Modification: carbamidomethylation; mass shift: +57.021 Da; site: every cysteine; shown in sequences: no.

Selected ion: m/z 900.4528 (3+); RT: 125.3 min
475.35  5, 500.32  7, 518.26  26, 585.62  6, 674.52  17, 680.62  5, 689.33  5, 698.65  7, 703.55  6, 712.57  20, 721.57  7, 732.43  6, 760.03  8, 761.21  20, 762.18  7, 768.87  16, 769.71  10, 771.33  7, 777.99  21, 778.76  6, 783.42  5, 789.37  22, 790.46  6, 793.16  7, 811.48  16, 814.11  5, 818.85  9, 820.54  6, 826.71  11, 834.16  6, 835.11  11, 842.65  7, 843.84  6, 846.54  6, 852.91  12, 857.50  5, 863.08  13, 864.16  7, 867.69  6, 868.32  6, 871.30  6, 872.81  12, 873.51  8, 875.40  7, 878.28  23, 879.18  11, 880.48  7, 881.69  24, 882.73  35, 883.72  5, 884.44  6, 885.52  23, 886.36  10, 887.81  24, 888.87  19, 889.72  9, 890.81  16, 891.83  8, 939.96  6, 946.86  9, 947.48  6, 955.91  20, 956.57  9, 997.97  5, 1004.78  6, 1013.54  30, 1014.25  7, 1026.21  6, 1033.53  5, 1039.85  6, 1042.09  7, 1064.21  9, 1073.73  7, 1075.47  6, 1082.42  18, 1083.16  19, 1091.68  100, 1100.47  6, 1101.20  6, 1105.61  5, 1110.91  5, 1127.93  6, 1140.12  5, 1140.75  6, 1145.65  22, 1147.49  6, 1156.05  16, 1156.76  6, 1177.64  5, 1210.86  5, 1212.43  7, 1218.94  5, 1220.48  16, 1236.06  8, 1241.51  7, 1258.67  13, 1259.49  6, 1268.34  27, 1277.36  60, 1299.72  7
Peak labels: 518.26 = y4, 674.52 = y6, 789.37 = y7, 1145.65 = y10, 1258.67 = y11, 777.99 = b16++, 835.11 = b17++, 955.91 = b19++, 1091.68 = b22++, 1156.05 = b23++, 1277.36 = b25++, 500.32 = y4-H2O, 885.52 = y8-NH3, 712.57 = b15-H2O++, 768.87 = b16-H2O++, 1268.34 = b25-H2O++, 1013.54 = b20++ or y9-H2O, 1220.48 = b24++ or y23++, 790.46 = y7 isotope, 886.36 = y8-NH3 isotope, 1259.49 = y11 isotope
Putative peptide: DGSSTSAANHVLTSLLNEIDGVEELK
How sure: 99%
Modifications: none; Formula: C113H187N31O45; Monoisotopic mass: 2698.3297 Da; Error: +2.5 ppm; Explained intensity: 42%; Precursor neutral mass: 2698.337 Da; Residues the ladder does not order: D1-L15, E18-I19, G21-V22, E24-L25

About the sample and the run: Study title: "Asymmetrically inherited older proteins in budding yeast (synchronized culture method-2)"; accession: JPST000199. The sample comes from Saccharomyces cerevisiae. Sample details: run type: fraction series; material: daughter cells; time: one synchronized cell cycle from virgin G1 cells; fraction: 3. Enzyme: trypsin. Instrument of acquisition: LTQ Orbitrap. Fragment masses are of low resolution, good to about 0.5 m/z.